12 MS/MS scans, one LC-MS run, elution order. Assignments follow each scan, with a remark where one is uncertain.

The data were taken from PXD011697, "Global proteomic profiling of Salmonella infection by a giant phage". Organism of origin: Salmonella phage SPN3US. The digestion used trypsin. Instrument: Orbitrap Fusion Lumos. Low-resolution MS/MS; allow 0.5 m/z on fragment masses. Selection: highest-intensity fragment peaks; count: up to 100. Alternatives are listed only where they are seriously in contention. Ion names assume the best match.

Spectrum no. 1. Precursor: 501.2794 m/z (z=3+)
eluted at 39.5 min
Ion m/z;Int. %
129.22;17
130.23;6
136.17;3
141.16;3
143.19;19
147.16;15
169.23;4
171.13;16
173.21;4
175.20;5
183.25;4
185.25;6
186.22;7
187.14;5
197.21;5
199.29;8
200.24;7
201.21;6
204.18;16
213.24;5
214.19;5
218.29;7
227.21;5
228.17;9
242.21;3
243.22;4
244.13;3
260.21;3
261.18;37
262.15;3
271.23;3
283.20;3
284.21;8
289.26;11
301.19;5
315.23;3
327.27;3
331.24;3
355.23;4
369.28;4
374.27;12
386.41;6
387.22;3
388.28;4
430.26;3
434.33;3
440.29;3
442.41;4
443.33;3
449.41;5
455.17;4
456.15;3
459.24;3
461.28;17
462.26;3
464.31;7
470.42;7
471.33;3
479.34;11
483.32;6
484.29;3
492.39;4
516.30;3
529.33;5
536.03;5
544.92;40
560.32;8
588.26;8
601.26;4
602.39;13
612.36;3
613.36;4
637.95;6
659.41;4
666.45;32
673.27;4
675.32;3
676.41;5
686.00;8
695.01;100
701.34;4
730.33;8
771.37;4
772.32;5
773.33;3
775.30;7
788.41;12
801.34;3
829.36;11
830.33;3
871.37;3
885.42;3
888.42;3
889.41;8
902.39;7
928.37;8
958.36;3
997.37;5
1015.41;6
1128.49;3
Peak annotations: 147.16: y1+, 204.18: y2+, 261.18: y3+, 374.27: y4+, 461.28: y5+, 560.32: y6+, 659.41: y7+, 788.41: y8+, 889.41: y9+, 516.30: y10++, 544.92: y11++, 602.39: y12++, 637.95: y13++, 666.45: y14++, 695.01: y15++, 171.13: b2+, 228.17: b3+, 613.36: b7+, 129.22: y1-H2O+, 143.19: a2+, 462.26: y5+ iso1
Best match: LGGADGK[Methyl]TEVVSIGGK
Reliability: fairly confident, 85%
Competing matches: something unlisted, doubtful, 15%
Precursor mass error: +1.1 ppm | Backbone bonds with an ion: 15 of 15 | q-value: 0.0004

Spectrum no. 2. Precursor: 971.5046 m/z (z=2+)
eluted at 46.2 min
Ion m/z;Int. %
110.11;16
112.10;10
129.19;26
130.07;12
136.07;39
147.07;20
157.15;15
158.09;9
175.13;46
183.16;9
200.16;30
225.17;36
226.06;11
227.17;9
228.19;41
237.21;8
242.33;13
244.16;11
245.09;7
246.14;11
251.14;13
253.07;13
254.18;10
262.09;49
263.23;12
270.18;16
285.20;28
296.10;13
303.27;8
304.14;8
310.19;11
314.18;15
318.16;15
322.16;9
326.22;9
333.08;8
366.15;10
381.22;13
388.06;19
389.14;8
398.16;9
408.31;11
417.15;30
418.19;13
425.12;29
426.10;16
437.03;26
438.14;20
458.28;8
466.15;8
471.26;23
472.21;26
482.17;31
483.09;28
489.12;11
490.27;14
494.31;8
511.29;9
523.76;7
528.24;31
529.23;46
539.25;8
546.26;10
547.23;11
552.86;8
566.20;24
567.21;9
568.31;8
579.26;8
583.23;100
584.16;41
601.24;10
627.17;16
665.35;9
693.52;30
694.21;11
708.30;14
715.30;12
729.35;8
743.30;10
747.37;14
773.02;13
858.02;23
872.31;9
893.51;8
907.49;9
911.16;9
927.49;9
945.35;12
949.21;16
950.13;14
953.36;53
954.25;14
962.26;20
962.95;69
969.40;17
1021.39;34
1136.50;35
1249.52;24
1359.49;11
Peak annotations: 175.13: y1+, 708.30: y6+, 893.51: y7+, 1021.39: y9+, 511.29: y9++, 1136.50: y10+, 1249.52: y11+, 729.35: y13++, 773.02: y14++, 858.02: y16++, 228.19: b2+, 285.20: b3+, 398.16: b4+, 693.52: b7+, 157.15: y1-H2O+, 381.22: b4-NH3+, 539.25: b6-NH3+, 200.16: a2+, 528.24: a6+, 665.35: a7+, 962.95: prec-H2O++, 110.11: imm H
Best match: NIGISAHIDAGK[Carbamidomethyl]TTTTER
Reliability: leaning, 75%
Competing matches: something unlisted, doubtful, 25%

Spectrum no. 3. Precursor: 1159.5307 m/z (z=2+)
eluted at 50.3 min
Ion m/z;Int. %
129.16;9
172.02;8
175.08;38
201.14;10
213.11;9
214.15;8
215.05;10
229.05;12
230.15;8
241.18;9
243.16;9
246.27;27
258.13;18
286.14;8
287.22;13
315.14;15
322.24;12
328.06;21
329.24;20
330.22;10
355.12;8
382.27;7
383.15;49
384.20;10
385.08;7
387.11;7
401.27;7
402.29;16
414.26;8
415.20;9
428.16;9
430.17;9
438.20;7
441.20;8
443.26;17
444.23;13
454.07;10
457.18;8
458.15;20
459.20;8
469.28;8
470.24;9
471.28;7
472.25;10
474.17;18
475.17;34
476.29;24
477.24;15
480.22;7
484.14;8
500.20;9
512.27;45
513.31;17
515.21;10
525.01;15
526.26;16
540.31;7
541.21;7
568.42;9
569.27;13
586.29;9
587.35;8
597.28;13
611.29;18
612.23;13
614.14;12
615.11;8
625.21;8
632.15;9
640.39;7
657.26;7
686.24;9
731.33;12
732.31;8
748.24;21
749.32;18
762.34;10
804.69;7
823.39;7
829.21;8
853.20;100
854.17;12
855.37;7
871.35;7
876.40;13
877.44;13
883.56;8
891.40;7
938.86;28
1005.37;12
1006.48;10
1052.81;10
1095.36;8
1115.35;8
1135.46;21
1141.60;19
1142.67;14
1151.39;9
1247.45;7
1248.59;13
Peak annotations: 175.08: y1+, 246.27: y2+, 383.15: y3+, 512.27: y4+, 611.29: y5+, 748.24: y6+, 876.40: y7+, 1005.37: y8+, 1247.45: y10+, 215.05: b2+, 328.06: b3+, 443.26: b4+, 500.20: b5+, 614.14: b6+, 871.35: b8+, 229.05: y2-NH3+, 731.33: y6-NH3+, 597.28: b6-NH3+, 415.20: a4+, 472.25: a5+, 586.29: a6+, 853.20: y14++ or b8-H2O+, 384.20: y3+ iso1, 513.31: y4+ iso1
Best match: VDLDGNPC[Carbamidomethyl]GE[Methyl]LEEQHVEHAR
Reliability: leaning, 65%
Competing matches: VDLDGNPC[Carbamidomethyl]GELE[Methyl]EQHVEHAR, doubtful, 20%; something unlisted, doubtful, 15%

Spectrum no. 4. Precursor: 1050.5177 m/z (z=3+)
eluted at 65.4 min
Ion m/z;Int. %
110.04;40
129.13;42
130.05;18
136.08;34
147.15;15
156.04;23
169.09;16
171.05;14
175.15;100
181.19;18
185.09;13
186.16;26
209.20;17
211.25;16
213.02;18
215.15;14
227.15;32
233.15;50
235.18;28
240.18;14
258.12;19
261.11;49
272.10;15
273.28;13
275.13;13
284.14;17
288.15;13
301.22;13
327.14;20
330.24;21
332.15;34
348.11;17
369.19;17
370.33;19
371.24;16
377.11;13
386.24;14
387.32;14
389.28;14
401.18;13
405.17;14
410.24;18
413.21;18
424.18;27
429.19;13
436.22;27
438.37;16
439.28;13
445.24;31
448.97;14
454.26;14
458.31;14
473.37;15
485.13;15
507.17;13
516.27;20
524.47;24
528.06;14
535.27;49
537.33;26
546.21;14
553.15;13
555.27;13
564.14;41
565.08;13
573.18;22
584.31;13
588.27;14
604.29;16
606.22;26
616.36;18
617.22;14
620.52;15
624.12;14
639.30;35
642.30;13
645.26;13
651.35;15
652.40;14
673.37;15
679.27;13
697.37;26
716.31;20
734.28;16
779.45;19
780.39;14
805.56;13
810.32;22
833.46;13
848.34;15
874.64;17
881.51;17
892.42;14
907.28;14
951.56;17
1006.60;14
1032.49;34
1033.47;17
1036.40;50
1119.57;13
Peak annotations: 147.15: y1+, 275.13: y2+, 258.12: b2+, 186.16: b3++, 458.31: b4+, 642.30: b6+, 387.32: b7++, 473.37: b9++, 810.32: b15++, 129.13: y1-H2O+, 240.18: b2-H2O+, 588.27: b11++ or y10++, 110.04: imm H
Best match: EKLSALMDGETLDSELLKALTHDSEM[Oxidation]QK isolated at M+1
Reliability: doubtful, 25%
Competing matches: EKLSALM[Oxidation]DGETLDSELLKALTHDSEMQK isolated at M+1, doubtful, 20%; EKLSALMDGETLDSELLKALTHDSEM[Oxidation]Q[Deamidated]K, doubtful, 10%; something unlisted, tentative, 45%

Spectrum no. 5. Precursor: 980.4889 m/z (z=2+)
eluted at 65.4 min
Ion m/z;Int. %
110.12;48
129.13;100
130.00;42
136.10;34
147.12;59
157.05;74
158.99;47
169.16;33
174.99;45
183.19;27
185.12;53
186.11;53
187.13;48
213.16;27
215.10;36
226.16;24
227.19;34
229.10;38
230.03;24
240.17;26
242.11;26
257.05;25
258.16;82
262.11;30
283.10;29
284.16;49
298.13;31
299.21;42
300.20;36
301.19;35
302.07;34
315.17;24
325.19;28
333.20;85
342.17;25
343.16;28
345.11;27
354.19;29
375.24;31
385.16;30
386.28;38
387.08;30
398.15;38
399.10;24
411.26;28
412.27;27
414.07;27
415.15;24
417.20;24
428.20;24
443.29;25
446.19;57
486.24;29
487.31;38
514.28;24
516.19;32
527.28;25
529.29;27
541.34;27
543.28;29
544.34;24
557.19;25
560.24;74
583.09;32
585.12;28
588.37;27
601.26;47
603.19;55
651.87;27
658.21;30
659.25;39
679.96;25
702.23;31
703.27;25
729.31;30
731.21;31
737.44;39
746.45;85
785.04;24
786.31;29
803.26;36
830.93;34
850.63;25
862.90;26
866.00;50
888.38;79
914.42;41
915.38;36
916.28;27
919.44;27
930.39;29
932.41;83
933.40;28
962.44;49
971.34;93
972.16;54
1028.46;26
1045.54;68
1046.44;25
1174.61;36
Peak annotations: 147.12: y1+, 333.20: y3+, 446.19: y4+, 560.24: y5+, 659.25: y6+, 746.45: y7+, 932.41: y8+, 1045.54: y9+, 1174.61: y10+, 651.87: y11++, 830.93: y15++, 888.38: y16++, 185.12: b2+, 486.24: b5+, 601.26: b6+, 658.21: b7+, 786.31: b8+, 1028.46: b10+, 129.13: y1-H2O+, 315.17: y3-H2O+, 428.20: y4-H2O+, 543.28: y5-NH3+, 283.10: b3-NH3+, 354.19: b4-NH3+, 157.05: a2+, 343.16: a4+, 971.34: prec-H2O++, 158.99: imm W, 933.40: y8+ iso1, 1046.44: y9+ iso1
Best match: ALN[Deamidated]ADDGKEIWSVNLGEK
Reliability: fairly confident, 95%
Competing matches: none
Precursor mass error: +2.4 ppm | Backbone bonds with an ion: 14 of 17 | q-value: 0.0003

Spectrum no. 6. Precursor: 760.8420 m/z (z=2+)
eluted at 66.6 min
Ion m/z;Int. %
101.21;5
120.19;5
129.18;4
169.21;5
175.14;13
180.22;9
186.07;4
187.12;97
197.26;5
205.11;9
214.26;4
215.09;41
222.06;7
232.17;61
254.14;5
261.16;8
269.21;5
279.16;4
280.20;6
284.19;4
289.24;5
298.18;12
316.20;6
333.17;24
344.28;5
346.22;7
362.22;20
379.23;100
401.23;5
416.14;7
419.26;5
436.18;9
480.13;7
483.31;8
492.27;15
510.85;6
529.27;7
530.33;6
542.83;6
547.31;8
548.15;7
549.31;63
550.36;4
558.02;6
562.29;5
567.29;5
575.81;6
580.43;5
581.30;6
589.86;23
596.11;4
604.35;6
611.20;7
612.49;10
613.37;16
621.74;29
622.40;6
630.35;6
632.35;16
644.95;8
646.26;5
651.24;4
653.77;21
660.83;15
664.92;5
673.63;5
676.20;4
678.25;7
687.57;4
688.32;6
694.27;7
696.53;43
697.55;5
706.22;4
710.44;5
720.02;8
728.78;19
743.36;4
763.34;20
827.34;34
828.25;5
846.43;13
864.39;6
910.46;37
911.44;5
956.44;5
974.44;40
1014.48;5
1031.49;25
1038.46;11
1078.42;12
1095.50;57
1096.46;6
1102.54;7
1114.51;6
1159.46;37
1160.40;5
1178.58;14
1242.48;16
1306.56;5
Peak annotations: 175.14: y1+, 232.17: y2+, 379.23: y3+, 492.27: y4+, 549.31: y5+, 974.44: y8+, 1102.54: y9+, 1159.46: y10+, 1306.56: y11+, 653.77: y11++, 215.09: b2+, 362.22: b3+, 419.26: b4+, 547.31: b5+, 678.25: b6+, 956.44: y8-H2O+, 197.26: b2-H2O+, 344.28: b3-H2O+, 401.23: b4-H2O+, 529.27: b5-H2O+, 187.12: a2+, 1114.51: a10+, 120.19: imm F, 550.36: y5+ iso1, 1160.40: y10+ iso1
Best match: TLM[Oxidation]GQMMM[Dioxidation]GIFGR
Reliability: tentative, 60%
Competing matches: TLM[Oxidation]GQMM[Dioxidation]MGIFGR, doubtful, 25%

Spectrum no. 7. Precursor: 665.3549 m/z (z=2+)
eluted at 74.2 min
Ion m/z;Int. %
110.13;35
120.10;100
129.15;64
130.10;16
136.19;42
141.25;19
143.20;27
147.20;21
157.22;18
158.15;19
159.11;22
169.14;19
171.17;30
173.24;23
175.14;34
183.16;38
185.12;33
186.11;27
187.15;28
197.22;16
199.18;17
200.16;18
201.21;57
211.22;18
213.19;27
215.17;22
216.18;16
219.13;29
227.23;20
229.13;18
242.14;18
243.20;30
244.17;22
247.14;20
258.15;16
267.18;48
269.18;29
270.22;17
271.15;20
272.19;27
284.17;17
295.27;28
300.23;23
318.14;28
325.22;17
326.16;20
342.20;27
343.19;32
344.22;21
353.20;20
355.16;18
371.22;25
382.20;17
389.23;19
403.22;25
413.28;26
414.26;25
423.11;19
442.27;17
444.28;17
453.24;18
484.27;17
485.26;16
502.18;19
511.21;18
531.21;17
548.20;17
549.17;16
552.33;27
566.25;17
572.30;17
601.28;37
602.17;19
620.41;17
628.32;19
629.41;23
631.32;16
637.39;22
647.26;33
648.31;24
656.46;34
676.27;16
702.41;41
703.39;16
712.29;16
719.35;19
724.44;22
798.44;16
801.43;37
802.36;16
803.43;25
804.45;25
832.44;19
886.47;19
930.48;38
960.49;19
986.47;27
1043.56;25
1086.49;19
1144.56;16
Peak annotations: 175.14: y1+, 318.14: y2+, 502.18: y4+, 631.32: y5+, 702.41: y6+, 801.43: y7+, 930.48: y8+, 1043.56: y9+, 1144.56: y10+, 186.11: b2+, 628.32: b6+, 413.28: y3-H2O+, 484.27: y4-H2O+, 169.14: b2-NH3+, 269.18: b3-H2O+, 382.20: b4-H2O+, 511.21: b5-H2O+, 158.15: a2+ or y1-NH3+, 656.46: prec-H2O++, 703.39: y6+ iso1, 802.36: y7+ iso1
Best match: NATLEVAEALE[Methyl]R
Reliability: fairly confident, 90%
Competing matches: none
Precursor mass error: +1.2 ppm | Backbone bonds with an ion: 9 of 11 | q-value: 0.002

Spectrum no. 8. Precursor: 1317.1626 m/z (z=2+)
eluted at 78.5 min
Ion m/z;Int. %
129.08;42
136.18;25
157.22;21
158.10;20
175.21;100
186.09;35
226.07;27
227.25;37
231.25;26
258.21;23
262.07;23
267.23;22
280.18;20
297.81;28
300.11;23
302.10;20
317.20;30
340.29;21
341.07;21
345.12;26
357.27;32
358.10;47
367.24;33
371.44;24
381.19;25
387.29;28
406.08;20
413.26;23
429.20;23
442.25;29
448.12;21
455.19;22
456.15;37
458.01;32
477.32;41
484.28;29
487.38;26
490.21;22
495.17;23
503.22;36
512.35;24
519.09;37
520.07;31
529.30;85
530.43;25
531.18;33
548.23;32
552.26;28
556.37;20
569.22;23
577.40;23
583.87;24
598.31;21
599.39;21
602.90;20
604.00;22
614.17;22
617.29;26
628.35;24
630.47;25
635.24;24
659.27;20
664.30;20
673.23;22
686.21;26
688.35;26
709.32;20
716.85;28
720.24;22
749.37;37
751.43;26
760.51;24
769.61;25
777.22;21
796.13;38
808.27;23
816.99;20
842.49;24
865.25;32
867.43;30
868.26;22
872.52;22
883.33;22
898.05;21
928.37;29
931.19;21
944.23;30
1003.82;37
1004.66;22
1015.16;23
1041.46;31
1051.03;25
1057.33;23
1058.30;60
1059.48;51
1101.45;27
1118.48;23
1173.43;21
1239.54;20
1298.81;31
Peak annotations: 175.21: y1+, 262.07: y2+, 477.32: y4+, 548.23: y5+, 760.51: y7+, 1003.82: y9+, 1118.48: y10+, 341.07: b3+, 529.30: b5+, 157.22: y1-H2O+, 512.35: b5-NH3+, 1041.46: b9-NH3+, 129.08: a1+, 630.47: a6+, 530.43: b5+ iso1, 1004.66: y9+ iso1
Best match: RLASTEWVDIVNEDNEVIAQSSR isolated at M+2
Reliability: fairly confident, 90%
Competing matches: none
Backbone bonds with an ion: 9 of 22 | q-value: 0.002

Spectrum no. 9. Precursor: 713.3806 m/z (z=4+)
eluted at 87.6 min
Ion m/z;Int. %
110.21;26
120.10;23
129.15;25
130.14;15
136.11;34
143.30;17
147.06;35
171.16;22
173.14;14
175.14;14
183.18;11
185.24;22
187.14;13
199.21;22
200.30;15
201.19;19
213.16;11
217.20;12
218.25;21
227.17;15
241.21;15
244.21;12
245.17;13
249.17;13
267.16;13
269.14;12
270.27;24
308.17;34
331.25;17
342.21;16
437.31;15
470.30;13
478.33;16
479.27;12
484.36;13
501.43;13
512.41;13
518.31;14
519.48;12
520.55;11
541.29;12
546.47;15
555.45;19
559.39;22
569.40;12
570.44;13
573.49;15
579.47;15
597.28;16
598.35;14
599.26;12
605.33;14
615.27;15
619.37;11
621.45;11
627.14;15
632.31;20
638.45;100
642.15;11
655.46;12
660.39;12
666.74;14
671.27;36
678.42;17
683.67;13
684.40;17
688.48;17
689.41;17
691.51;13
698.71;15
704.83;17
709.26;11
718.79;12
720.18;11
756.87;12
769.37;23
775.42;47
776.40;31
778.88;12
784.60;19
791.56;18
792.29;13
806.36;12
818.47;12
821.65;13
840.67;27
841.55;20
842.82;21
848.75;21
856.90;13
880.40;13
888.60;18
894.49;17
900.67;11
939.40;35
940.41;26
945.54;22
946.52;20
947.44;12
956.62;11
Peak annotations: 147.06: y1+, 218.25: y2+, 331.25: y3+, 559.39: y5+, 688.48: y6+, 775.42: y7+, 888.60: y8+, 945.54: y9+, 956.62: y17++, 638.45: y17+++, 171.16: b2+, 308.17: b3+, 437.31: b4+, 597.28: b5+, 129.15: y1-H2O+
Best match: VAHEC[Carbamidomethyl]ILDIRPLKEETGISELDIAK isolated at M+1
Reliability: doubtful, 35%
Competing matches: VAHEC[Carbamidomethyl]ILDIR[Deamidated]PLKEETGISELDIAK, doubtful, 20%; something unlisted, tentative, 45%

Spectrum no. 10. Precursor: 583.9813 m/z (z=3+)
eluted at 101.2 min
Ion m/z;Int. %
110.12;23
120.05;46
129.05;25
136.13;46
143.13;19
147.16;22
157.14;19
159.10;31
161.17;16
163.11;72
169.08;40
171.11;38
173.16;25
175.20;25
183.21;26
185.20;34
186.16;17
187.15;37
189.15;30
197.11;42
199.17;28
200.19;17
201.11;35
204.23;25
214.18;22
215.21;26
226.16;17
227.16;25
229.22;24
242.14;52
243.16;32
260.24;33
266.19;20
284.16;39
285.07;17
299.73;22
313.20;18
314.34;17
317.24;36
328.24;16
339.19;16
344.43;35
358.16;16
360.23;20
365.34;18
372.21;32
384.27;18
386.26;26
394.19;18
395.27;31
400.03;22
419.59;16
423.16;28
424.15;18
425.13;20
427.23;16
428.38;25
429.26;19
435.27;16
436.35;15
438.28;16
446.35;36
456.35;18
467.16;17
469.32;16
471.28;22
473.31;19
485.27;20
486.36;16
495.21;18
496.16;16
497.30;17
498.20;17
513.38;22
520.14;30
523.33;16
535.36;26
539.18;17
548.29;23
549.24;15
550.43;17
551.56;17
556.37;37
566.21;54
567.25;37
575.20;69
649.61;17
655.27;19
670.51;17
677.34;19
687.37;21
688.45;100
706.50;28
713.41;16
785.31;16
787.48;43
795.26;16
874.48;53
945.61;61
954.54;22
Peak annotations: 147.16: y1+, 204.23: y2+, 317.24: y3+, 159.10: y3++, 446.35: y4+, 575.20: y5+, 688.45: y6+, 787.48: y7+, 874.48: y8+, 945.61: y9+, 566.21: y11++, 189.15: b2+, 260.24: b3+, 423.16: b4+, 171.11: b2-H2O+, 242.14: b3-H2O+, 161.17: a2+, 473.31: y9++ or b10-H2O++, 136.13: imm Y
Best match: STAYPVSVASVIQ[Deamidated]ELGK
Reliability: confident, 99%
Competing matches: none
Precursor mass error: +1.4 ppm | Backbone bonds with an ion: 13 of 16 | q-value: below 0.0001

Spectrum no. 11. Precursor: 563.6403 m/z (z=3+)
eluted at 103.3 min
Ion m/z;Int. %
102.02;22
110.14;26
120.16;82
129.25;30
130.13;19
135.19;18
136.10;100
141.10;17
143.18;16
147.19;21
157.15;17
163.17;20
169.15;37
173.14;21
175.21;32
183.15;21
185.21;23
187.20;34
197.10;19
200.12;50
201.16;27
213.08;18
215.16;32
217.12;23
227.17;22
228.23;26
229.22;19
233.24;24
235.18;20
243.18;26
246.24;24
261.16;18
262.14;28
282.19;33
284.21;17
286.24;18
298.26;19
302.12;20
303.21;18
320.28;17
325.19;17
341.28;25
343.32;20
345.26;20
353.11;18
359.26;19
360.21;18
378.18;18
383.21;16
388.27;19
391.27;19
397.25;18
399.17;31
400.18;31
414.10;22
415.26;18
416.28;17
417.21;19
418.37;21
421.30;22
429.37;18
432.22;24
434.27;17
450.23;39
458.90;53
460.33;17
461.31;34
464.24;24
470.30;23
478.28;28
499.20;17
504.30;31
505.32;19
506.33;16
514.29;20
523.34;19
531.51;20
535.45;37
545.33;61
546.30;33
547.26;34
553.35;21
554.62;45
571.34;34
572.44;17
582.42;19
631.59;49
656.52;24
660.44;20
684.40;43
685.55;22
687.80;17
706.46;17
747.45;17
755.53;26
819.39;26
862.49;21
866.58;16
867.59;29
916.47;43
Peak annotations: none made
Best match: unidentified

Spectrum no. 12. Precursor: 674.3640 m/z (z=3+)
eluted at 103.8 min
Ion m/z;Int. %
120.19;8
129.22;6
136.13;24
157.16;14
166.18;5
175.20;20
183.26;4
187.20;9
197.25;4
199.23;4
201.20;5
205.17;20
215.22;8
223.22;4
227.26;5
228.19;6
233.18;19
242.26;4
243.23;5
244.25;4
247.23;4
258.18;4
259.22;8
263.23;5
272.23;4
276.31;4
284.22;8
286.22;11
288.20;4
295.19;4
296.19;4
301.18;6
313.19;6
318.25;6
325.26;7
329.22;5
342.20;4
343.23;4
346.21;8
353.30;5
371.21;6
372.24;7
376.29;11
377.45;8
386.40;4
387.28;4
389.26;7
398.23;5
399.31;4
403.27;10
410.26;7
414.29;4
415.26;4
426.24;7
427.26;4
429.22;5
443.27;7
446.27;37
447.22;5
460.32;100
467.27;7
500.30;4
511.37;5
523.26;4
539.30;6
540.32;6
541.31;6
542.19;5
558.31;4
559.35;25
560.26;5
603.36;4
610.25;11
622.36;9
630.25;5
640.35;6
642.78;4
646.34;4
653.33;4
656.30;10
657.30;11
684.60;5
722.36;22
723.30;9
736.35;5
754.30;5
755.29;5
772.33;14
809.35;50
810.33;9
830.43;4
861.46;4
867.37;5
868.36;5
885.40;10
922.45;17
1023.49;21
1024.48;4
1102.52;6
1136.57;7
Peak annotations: 175.20: y1+, 389.26: y3+, 446.27: y4+, 559.35: y5+, 722.36: y6+, 809.35: y7+, 922.45: y8+, 1023.49: y9+, 1136.57: y10+, 233.18: b2+, 346.21: b3+, 460.32: b4+, 772.33: b8+, 885.40: b9+, 157.16: y1-H2O+, 301.18: y2-NH3+, 371.21: y3-H2O+, 429.22: y4-NH3+, 754.30: b8-H2O+, 205.17: a2+, 136.13: imm Y, 447.22: y4+ iso1, 560.26: y5+ iso1, 723.30: y6+ iso1, 810.33: y7+ iso1, 1024.48: y9+ iso1
Best match: TMLNPGSALLTLSYLGAE[Methyl]R
Reliability: fairly confident, 90%
Competing matches: none
Precursor mass error: +1.9 ppm | Backbone bonds with an ion: 13 of 18 | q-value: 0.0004